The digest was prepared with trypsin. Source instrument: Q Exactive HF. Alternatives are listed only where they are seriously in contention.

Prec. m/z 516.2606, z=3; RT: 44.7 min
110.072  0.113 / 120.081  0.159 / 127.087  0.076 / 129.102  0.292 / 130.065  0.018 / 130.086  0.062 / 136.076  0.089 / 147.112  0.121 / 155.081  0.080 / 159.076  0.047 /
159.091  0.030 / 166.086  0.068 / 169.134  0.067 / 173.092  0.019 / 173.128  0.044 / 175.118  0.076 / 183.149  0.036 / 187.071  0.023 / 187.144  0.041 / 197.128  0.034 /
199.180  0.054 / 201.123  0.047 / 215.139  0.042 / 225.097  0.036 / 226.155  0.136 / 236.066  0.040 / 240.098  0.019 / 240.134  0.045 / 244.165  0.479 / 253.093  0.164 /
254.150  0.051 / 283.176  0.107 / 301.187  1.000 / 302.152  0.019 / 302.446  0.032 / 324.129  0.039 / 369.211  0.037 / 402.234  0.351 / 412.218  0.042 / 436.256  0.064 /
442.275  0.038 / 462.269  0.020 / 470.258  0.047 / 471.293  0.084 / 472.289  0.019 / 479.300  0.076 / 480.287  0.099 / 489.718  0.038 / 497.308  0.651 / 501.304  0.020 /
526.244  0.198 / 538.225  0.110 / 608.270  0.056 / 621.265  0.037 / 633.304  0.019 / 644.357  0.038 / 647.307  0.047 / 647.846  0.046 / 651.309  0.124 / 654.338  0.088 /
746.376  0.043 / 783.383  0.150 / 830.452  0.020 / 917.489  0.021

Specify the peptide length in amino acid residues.
It contains 13 residues.

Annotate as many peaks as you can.
110.072 (imm. H) | 136.076 (imm. Y) | 175.118 (y1) | 225.097 (a2) | 253.093 (b2) | 324.129 (b3) | 526.244 (y4) | 538.225 (b5) | 633.304 (b6-H2O) | 647.846 (y11++) | 651.309 (b6) | 654.338 (y5) | 746.376 (b7-H2O) | 783.383 (y6)

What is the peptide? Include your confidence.
DHAVDLIQ[Deamidated]KGYMR
Reliability: 0.99

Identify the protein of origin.
Complement C4-A (C4A, P0C0L4), residues 1043 to 1055 (shared; other genes: 1).